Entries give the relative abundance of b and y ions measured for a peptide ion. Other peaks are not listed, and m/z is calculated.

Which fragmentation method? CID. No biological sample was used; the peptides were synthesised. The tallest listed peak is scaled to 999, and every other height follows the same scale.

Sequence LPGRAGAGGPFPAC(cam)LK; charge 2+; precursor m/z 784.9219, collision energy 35
260.197 39 y2
268.166 4 b3
369.206 26 b9++
420.228 154 y3
424.267 196 b4
445.234 13 y8++
473.744 13 y9++
491.265 73 y4
491.267 73 b11++
495.304 36 b5
509.263 24 y10++
539.793 18 b12++
552.325 48 b6
573.292 51 y12++
575.312 47 b13++
588.317 728 y5
623.362 123 b7
651.343 74 y13++
655.327 284 b14++
679.854 548 y14++
680.384 548 b8
711.869 255 b15++
728.380 557 y15++
735.386 51 y6
737.405 161 b9
832.439 100 y7
834.458 49 b10
889.460 77 y8
946.482 144 y9
981.526 999 b11
1017.519 49 y10
1074.540 67 y11
1078.579 23 b12
1145.577 118 y12
1149.616 235 b13
1301.678 9 y13
1309.647 100 b14
1358.700 53 y14
1422.731 125 b15
1455.753 2 y15

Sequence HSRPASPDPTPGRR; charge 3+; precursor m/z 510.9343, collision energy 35
175.119 26 y1
191.103 1 b3++
225.098 2 b2
243.151 112 y4++
293.675 16 y5++
331.220 1 y2
342.201 999 y6++
381.199 5 b3
388.242 4 y3
399.714 4 y7++
424.704 61 b8++
448.241 7 y8++
473.230 10 b9++
478.252 12 b4
485.294 107 y4
491.757 22 y9++
523.754 11 b10++
527.275 8 y10++
549.289 3 b5
572.281 3 b11++
575.802 13 y11++
586.342 8 y5
600.791 4 b12++
636.321 4 b6
653.852 7 y12++
678.842 26 b13++
683.395 24 y6
697.368 7 y13++
733.374 1 b7
798.422 1 y7
848.401 532 b8
895.474 1 y8
1046.501 1 b10
1200.576 1 b12

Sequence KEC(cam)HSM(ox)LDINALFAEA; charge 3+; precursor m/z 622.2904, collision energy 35
219.098 69 y2
258.145 4 b2
278.121 2 b4++
290.135 53 y3
321.637 3 b5++
395.155 14 b6++
418.175 9 b3
437.203 64 y4
451.697 6 b7++
509.210 68 b8++
550.287 329 y5
565.752 106 b9++
642.266 16 b5
658.292 53 b11++
714.834 570 b12++
724.348 13 y13++
735.367 22 y7
788.368 788 b13++
789.302 315 b6
804.363 20 y14++
823.887 999 b14++
848.451 23 y8
868.885 51 y15++
888.408 298 b15++
902.386 11 b7
963.478 1 y9
1017.413 18 b8
1076.562 6 y10
1130.497 9 b9

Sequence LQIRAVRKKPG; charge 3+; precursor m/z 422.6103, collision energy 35
173.092 371 y2
215.145 9 y4++
242.150 106 b2
256.171 9 b4++
291.690 8 b5++
293.195 12 y5++
301.187 49 y3
341.224 12 b6++
342.729 23 y6++
355.234 7 b3
378.248 95 y7++
419.275 2 b7++
429.282 27 y4
456.299 31 y8++
483.322 255 b8++
511.335 26 b4
512.841 512 y9++
547.369 999 b9++
576.870 327 y10++
582.372 66 b5
585.383 22 y5
681.441 19 b6
684.452 6 y6
755.489 4 y7
837.542 10 b7
911.590 1 y8
965.637 2 b8

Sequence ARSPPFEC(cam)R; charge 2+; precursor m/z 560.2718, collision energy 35
175.119 54 y1
206.619 2 b4++
228.146 175 b2
255.145 7 b5++
306.134 3 y4++
315.178 180 b3
328.679 5 b6++
335.150 901 y2
354.660 42 y5++
393.201 20 b7++
403.187 223 y6++
412.230 15 b4
446.703 42 y7++
464.192 38 y3
473.216 9 b8++
509.283 16 b5
524.753 39 y8++
611.261 32 y4
656.352 162 b6
708.313 168 y5
785.394 999 b7
805.366 532 y6
892.398 475 y7
945.425 113 b8

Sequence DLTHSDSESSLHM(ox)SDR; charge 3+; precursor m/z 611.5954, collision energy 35
175.119 61 y1
189.093 2 y3++
229.118 95 b2
234.116 11 b4++
290.146 31 y2
330.166 69 b3
331.140 319 y5++
335.146 4 b6++
377.178 157 y3
387.682 106 y6++
431.198 86 y7++
443.183 213 b8++
467.225 170 b4
474.714 653 y8++
524.213 471 y4
530.215 106 b10++
539.235 102 y9++
554.257 187 b5
582.751 277 y10++
640.265 265 y11++
655.286 291 b12++
661.272 667 y5
669.284 172 b6
683.781 826 y12++
728.804 75 b13++
752.310 999 y13++
756.316 65 b7
772.320 45 b14++
774.356 120 y6
802.834 758 y14++
829.834 581 b15++
859.376 16 y15++
861.388 60 y7
885.358 211 b8
948.420 77 y8
972.391 52 b9
1059.422 93 b10
1077.463 27 y9
1164.495 19 y10
1172.507 114 b11
1279.522 15 y11
1309.566 3 b12
1366.554 16 y12

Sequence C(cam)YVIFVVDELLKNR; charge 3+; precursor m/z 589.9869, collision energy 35
175.119 2 y1
209.132 1 y3++
265.674 3 y4++
289.162 19 y2
322.216 5 y5++
324.101 105 b2
386.737 22 y6++
417.257 28 y3
423.170 157 b3
444.251 19 y7++
493.785 51 y8++
530.341 27 y4
536.254 23 b4
543.319 61 y9++
616.854 376 y10++
643.425 15 y5
673.396 610 y11++
683.322 9 b5
722.930 999 y12++
740.399 1 b12++
772.468 20 y6
782.391 11 b6
797.421 3 b13++
804.461 67 y13++
881.459 3 b7
887.495 21 y7
986.563 16 y8
996.486 3 b8
1085.631 3 y9
1125.529 3 b9
1232.700 2 y10
1238.613 2 b10
1345.784 1 y11
1351.697 1 b11

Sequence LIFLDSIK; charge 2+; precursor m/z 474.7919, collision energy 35
147.113 1 y1
227.175 224 b2
260.197 2 y2
288.174 1 y5++
347.229 9 y3
361.708 23 y6++
374.244 35 b3
418.250 6 y7++
462.256 28 y4
487.328 6 b4
575.340 60 y5
602.355 7 b5
689.387 2 b6
722.408 999 y6
802.471 5 b7
835.492 15 y7

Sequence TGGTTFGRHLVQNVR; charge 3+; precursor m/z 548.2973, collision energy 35
159.076 40 b2
175.119 20 y1
216.098 46 b3
274.187 23 y2
308.182 11 y5++
317.146 50 b4
364.724 66 y6++
388.230 48 y3
389.696 32 b8++
418.193 26 b5
433.254 99 y7++
458.225 184 b9++
511.304 63 y8++
514.767 849 b10++
516.289 528 y4
539.815 712 y9++
564.301 111 b11++
565.262 64 b6
613.349 684 y10++
615.357 499 y5
622.283 29 b7
628.331 65 b12++
663.873 999 y11++
685.352 85 b13++
714.397 407 y12++
728.441 123 y6
742.908 884 y13++
771.418 511 y14++
778.384 50 b8
865.500 38 y7
915.443 109 b9
1021.601 5 y8
1028.527 12 b10
1127.596 6 b11
1255.654 2 b12